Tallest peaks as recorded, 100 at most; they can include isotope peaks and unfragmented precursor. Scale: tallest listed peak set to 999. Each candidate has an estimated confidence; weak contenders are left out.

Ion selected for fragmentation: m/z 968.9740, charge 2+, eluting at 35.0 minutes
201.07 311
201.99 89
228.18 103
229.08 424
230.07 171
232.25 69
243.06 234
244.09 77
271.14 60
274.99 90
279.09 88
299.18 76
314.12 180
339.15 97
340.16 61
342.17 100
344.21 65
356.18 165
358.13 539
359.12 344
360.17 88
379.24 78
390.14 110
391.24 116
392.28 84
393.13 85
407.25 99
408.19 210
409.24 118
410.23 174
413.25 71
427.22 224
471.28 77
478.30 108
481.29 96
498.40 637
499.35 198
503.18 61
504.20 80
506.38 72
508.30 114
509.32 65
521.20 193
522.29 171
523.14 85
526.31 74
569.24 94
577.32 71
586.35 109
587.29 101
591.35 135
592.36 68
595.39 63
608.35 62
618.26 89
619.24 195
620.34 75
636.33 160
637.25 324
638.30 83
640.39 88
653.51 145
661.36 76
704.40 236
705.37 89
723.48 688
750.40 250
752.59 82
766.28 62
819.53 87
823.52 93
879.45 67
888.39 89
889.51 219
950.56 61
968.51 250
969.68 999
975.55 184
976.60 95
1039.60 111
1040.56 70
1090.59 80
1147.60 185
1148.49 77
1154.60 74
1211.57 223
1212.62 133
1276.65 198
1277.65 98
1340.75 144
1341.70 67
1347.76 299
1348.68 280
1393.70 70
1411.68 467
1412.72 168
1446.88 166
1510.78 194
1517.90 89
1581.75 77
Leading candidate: LNQAVAEGN(+0.98)GYDLLVM(+15.99)GR (prob. 0.90)
Modifications: deamidation on N9 and oxidation on M16
Mass error: -1.3 ppm
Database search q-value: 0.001
Order not shown by the fragments: L1-N2, G10-Y11, G17-R18
Peak annotations: 228.18 b_2; 232.25 y_2; 339.15 b_3-17; 356.18 b_3; 379.24 y_3; 410.23 b_4-17; 427.22 b_4; 478.30 y_4; 508.30 b_5-18; 526.31 b_5; 591.35 y_5; 592.36 y_5 13C; 704.40 y_6; 705.37 y_6 13C; 766.28 b_8-17; 819.53 y_7; 1039.60 y_9; 1040.56 y_9 13C; 1154.60 y_10; 1211.57 y_11; 1212.62 y_11 13C; 1340.75 y_12; 1341.70 y_12 13C; 1411.68 y_13; 1412.72 y_13 13C; 1510.78 y_14; 1581.75 y_15

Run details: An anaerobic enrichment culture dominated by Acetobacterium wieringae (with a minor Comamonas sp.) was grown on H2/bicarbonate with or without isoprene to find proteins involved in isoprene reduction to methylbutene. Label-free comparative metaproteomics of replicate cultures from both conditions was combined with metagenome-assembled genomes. Sample conditions: organism: enrichment culture (Acetobacterium wieringae and Comamonas sp.); material: cells; medium: H2/bicarbonate minimal medium; treatment: no isoprene; time: 10 days. Peptides were generated by digestion with trypsin. Fragmentation was carried out by HCD, with Orbitrap Fusion Lumos as the instrument. Low-resolution MS/MS; allow 0.5 m/z on fragment masses.